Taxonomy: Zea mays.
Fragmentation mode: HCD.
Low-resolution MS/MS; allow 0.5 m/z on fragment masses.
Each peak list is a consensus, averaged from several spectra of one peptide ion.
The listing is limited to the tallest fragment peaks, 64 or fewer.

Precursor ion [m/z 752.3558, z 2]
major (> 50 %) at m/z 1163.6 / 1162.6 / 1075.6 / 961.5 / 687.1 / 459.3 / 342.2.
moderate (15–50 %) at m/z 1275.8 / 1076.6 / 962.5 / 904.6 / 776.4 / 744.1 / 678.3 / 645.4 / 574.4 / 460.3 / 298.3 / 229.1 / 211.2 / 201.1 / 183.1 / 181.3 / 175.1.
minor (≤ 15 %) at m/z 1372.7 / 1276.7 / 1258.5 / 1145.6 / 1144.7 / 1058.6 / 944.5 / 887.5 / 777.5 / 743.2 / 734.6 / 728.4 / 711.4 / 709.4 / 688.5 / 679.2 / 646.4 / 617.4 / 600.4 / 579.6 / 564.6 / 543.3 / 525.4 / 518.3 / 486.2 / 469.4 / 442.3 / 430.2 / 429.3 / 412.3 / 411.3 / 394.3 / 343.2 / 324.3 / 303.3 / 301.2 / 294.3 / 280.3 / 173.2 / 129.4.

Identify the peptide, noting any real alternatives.
MPLSNGQMADGVQR (confident)

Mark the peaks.
y1+ 175.1; a2+ 201.1; b2-H2O+ 211.2; b2+ 229.1; y2+ 303.3; b3-H2O+ 324.3; b3+ 342.2; b4-H2O+ 411.3; b4-NH3+ 412.3; b4+ 429.3; y4-NH3+ 442.3; y4+ 459.3; y4+ M+1 460.3; b5-H2O+ 525.4; b5+ 543.3; y5+ 574.4; b6+ 600.4; y6+ 645.4; y6+ M+1 646.4; y13++ 687.1; b7-NH3+ 711.4; b7+ 728.4; prec-H2O++ 743.2; y7+ 776.4; y7+ M+1 777.5; y8-NH3+ 887.5; y8+ 904.6; y9-NH3+ 944.5; y9+ 961.5; y9+ M+1 962.5; y10+ 1075.6; y10+ M+1 1076.6; y11-NH3+ 1145.6; y11+ 1162.6; y11+ M+1 1163.6; y12-NH3+ 1258.5; y12+ 1275.8; y12+ M+1 1276.7; y13+ 1372.7

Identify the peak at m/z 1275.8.
The ion y12+ accounts for m/z 1275.8: the last 12 residues (LSNGQMADGVQR), charge 1+.

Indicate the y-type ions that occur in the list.
y1, y2, y4, y5, y6, y7, y8, y9, y10, y11, y12 and y13.

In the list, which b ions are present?
b2, b3, b4, b5, b6 and b7.